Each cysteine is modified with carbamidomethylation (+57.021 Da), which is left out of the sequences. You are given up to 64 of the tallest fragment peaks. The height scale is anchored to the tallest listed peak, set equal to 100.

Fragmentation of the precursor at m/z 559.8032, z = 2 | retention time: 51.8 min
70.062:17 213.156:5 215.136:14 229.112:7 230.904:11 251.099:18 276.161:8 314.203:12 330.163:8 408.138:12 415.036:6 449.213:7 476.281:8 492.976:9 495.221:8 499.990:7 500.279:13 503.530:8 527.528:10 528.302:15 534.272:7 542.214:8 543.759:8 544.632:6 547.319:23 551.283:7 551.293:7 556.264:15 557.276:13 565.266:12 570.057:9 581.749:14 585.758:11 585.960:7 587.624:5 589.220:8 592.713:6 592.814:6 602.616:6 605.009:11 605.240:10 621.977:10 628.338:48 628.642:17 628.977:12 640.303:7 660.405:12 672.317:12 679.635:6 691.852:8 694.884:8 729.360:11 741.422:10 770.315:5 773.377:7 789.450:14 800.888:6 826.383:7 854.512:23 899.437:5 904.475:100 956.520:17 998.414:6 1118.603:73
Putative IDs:
#1 TLDEIASITR (prob. 0.99)
Modifications: none | Chemical formula: C47H83N13O18 | Calculated mass: 1117.5979 Da | Error: -5.4 ppm | Bond coverage: 6 of 9 | From protein: Transcription initiation factor IIB (tfb, A0A1N5UAZ4) | Protein positions: 184-193 | Stretches of unproven order: T1-L2, S7-I8, T9-R10
Ion assignments:
215.136: b2
276.161: y2
330.163: b3
476.281: y4
500.279: y9-H2O 2+
547.319: y5
551.293: parent-NH3 2+
660.405: y6
789.450: y7
904.475: y8
1118.603: parent

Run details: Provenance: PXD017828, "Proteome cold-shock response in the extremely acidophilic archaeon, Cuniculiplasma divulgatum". The sample is from Cuniculiplasma divulgatum. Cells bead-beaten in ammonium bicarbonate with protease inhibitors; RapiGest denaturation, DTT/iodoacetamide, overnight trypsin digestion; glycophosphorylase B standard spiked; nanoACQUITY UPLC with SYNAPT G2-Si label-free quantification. Sample conditions: strain: S5 (JCM 30642T); material: cells; medium: modified DSMZ medium 88. Digested with trypsin.